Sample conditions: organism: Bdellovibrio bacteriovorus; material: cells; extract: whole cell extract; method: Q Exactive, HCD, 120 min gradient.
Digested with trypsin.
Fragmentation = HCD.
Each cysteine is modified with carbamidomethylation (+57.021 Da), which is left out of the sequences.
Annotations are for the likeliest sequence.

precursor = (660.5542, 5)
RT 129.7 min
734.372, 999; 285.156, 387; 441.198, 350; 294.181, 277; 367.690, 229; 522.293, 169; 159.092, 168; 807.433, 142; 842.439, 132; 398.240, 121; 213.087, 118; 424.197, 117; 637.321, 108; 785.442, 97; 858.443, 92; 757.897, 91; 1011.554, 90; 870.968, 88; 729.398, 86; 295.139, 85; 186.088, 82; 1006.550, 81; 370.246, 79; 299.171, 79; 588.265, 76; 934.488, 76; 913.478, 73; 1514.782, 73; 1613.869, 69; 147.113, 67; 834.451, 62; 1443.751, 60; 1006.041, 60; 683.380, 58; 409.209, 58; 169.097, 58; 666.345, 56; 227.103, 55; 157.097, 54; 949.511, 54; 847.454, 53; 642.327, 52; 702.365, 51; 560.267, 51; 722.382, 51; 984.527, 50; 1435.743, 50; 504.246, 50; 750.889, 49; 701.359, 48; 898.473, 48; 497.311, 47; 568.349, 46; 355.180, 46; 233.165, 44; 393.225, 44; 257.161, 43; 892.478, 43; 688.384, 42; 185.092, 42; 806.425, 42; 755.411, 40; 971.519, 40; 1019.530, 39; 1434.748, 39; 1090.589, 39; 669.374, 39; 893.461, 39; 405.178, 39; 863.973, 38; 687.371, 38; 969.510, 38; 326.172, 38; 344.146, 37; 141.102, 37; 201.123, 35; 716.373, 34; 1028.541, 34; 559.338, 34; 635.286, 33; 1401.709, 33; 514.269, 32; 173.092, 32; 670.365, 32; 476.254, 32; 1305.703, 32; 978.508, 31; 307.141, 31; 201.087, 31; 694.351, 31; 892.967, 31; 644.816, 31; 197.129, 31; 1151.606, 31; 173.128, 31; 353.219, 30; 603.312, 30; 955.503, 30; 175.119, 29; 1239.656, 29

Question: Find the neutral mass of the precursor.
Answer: Neutral mass = 5 × (m/z − 1.00728) = 3297.735 Da.

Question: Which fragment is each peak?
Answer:
- 147.113: y1+
- 294.181: y2+
- 409.209: y3+
- 522.293: y4+
- 637.321: y5+
- 734.372: y6+
- 367.690: y6++
- 847.454: y7+
- 934.488: y8+
- 157.097: b2+
- 285.156: b3+
- 398.240: b4+
- 497.311: b5+
- 568.349: b6+
- 892.967: b16++
- 949.511: b17++
- 1006.041: b18++
- 755.411: b8-NH3+
- 257.161: a3+
- 370.246: a4+
- 141.102: internal-PA-CO
- 169.097: internal-PA
- 173.128: internal-SI-CO
- 185.092: internal-PD-CO
- 186.088: internal-GQ
- 197.129: internal-VP
- 201.123: internal-SI
- 213.087: internal-PD
- 299.171: internal-GQI
- 326.172: internal-EVP
- 344.146: internal-DLD
- 355.180: internal-PAW
- 405.178: internal-AGFE
- 441.198: internal-PDLD
- 588.265: internal-PDLDF
- 159.092: Imm-W
- 893.461: b16++ M+1
- 1006.550: b18++ M+1

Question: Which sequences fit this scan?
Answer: VGQIVAGFEVPHYHLHLIPAWSIPDLDFK, probability 0.99

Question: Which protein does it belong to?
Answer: HIT family protein (B9G79_15545, A0A1Z3NBQ3, Bdellovibrio bacteriovorus), residues 80 to 108 (other genes whose proteins hold it: 2).

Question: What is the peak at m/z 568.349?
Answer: m/z 568.349 is identified as b6+, representing the first 6 residues (VGQIVA), charge 1+.

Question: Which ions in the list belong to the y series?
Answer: y1, y2, y3, y4, y5, y6, y7 and y8.